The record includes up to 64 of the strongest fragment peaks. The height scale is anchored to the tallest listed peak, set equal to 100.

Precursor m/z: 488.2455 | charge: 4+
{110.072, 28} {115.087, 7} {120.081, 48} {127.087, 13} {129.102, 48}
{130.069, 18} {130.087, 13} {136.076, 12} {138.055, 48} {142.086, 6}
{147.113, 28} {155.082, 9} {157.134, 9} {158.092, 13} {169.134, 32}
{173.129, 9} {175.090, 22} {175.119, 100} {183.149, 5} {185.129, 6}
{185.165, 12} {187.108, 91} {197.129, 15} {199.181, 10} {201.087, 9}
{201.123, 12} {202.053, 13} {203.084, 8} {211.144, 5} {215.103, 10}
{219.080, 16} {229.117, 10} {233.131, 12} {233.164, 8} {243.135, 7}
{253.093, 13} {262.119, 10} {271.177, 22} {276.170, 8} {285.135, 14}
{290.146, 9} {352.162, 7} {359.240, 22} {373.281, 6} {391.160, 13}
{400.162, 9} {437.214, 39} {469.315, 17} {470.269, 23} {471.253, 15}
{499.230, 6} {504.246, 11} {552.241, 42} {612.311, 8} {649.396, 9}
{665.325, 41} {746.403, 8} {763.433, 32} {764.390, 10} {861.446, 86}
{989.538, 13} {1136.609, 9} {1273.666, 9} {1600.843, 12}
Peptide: M[Oxidation]AMLVDHFKPVLDFDR, 80% or MAM[Oxidation]LVDHFKPVLDFDR, 20%
Localization is not certain.
Measured neutral mass: 1948.953 Da
Fragment ions for the first candidate: y1 (175.12) | y2 (290.15) | y3 (437.21) | y4 (552.24) | y5 (665.33) | y6 (764.39) | y7 (861.45) | y8 (989.54) | y9 (1136.61) | y10 (1273.67) | y13 (1600.84) | b2 (219.08) | y1-NH3 (158.09) | b2-CH4SO (155.08) | int. VDH (352.16) | int. DHF (400.16) | int. VDHF (499.23) | imm H (110.07) | imm F (120.08)

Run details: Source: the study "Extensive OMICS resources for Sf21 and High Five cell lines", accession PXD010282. The study covers Spodoptera frugiperda and Trichoplusia ni. The proteins had been digested by trypsin. Fragments with a clear isotope pattern were recalculated as singly charged ions.